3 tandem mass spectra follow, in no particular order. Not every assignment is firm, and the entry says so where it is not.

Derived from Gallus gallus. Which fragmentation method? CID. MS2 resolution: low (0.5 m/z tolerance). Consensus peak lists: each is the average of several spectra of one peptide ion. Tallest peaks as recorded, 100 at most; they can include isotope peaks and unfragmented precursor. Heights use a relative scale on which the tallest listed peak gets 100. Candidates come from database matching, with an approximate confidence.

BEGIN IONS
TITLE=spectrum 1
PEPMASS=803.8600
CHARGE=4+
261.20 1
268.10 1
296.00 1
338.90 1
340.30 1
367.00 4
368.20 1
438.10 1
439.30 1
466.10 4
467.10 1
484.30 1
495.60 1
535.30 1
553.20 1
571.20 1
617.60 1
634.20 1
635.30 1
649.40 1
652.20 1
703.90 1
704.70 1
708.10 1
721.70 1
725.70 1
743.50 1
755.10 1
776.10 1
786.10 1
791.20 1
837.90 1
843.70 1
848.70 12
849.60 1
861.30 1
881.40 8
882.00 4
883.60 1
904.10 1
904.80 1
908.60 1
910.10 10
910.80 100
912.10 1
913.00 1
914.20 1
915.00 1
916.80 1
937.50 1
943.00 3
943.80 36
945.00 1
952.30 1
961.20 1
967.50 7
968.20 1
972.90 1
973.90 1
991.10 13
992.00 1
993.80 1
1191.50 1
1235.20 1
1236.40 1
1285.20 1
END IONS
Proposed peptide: ELAAVSVDCSEYPKPDCTAEDRPLCGSDNK (0.60)
Peak annotations: 367.00 b4-H2O; 466.10 b5-H2O; 467.10 b5-H2O isotope; 848.70 y23+++; 881.40 y24+++; 910.80 y25+++; 943.80 y26+++; 967.50 y27+++

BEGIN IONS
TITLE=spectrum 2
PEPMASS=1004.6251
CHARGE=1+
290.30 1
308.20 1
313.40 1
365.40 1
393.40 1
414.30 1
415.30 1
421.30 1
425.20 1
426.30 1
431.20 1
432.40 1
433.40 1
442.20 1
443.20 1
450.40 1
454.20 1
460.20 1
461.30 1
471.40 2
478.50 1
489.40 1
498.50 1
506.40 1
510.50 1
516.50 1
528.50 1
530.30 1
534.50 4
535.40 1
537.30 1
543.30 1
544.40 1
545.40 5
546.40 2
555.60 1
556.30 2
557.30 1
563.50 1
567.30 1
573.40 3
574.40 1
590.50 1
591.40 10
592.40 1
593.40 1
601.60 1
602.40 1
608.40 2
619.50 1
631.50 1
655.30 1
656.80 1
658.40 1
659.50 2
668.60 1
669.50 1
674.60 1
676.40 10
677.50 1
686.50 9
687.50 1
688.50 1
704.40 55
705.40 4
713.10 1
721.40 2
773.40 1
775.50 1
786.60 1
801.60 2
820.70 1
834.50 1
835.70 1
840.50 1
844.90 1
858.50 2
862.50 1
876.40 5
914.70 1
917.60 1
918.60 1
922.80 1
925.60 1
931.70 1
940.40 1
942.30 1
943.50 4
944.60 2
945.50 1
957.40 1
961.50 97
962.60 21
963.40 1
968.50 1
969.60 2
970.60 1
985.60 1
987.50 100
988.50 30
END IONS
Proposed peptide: GLILHGLPGK (0.99)
Protein: Vitellogenin-3 (Fragments) (VTG3, Q91025) | Protein positions: 36-45 | Organism: Gallus gallus
Peak annotations: 573.40 b6-H2O; 574.40 b6-H2O isotope; 591.40 b6; 592.40 b6 isotope; 608.40 y6; 676.40 a7; 686.50 b7-H2O; 687.50 b7-H2O isotope; 704.40 b7; 705.40 b7 isotope; 721.40 y7; 987.50 prec-NH3

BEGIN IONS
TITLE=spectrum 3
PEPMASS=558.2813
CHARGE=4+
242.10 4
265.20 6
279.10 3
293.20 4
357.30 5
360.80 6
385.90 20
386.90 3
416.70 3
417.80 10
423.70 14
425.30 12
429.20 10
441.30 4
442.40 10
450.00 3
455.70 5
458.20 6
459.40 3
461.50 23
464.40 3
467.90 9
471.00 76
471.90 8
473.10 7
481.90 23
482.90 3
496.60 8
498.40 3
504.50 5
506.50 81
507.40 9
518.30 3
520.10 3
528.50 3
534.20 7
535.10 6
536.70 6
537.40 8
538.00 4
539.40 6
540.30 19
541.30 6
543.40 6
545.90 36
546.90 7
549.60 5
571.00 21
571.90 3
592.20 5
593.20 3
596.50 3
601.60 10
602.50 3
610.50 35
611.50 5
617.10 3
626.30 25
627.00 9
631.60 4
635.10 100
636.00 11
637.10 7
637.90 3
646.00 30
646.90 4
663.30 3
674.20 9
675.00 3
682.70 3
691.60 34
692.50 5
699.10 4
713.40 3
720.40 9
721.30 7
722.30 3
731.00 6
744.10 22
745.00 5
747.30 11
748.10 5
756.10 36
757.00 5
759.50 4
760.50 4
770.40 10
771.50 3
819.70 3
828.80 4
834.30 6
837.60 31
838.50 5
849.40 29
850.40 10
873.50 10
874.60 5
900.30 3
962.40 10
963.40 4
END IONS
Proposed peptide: KSQNVYELQEAGIGGIC[Carbamidomethyl]HAR (0.99)
Protein: Vitellogenin-2 (VTG2, P02845) | Protein positions: 146-165 | Organism: Gallus gallus
Peak annotations: 385.90 y7++; 423.70 y12+++; 425.30 b7++; 442.40 y8++; 458.20 b4; 461.50 y13+++; 471.00 y9++; 481.90 b8++; 506.50 y10++; 540.30 b5-NH3; 541.30 b5-NH3 isotope; 545.90 b9++; 571.00 y11++; 610.50 b10++; 635.10 y12++; 646.00 b11++; 674.20 b12++; 691.60 y13++; 713.40 y6; 720.40 b6; 756.10 y14++; 770.40 y7; 771.50 y7 isotope; 837.60 y15++; 849.40 b7; 850.40 b7 isotope; 962.40 b8; 963.40 b8 isotope